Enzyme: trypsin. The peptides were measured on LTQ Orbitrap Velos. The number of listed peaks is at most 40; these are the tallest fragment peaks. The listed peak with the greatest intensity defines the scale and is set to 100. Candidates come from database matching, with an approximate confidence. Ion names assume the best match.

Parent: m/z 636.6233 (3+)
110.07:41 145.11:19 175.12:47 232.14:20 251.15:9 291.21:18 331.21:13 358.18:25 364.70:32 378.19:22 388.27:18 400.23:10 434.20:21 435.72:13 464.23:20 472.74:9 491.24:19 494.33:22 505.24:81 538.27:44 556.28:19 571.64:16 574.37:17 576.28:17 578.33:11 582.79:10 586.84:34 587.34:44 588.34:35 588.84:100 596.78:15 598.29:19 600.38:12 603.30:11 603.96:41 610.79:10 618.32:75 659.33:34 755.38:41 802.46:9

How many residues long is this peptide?
16 residues.

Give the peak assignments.
175.12 y1 | 434.20 y4 | 505.24 y5 | 618.32 y6 | 755.38 y7 | 378.19 y7^2+ | 576.28 y11^2+ | 232.14 b1 | 331.21 b2 | 491.24 b3 | 610.79 y12-H3PO4^2+ | 659.33 b5-H3PO4 | 596.78 b10-H3PO4^2+ | 603.96 precursor-H3PO4^3+ | 251.15 internal-HL | 110.07 H immonium | 145.11 tag ion

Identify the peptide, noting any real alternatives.
[+144.1021]-SVC[+57.0215]VS[+79.9663]PNGQHLASGDR
Certainty: 0.99
Other contenders: none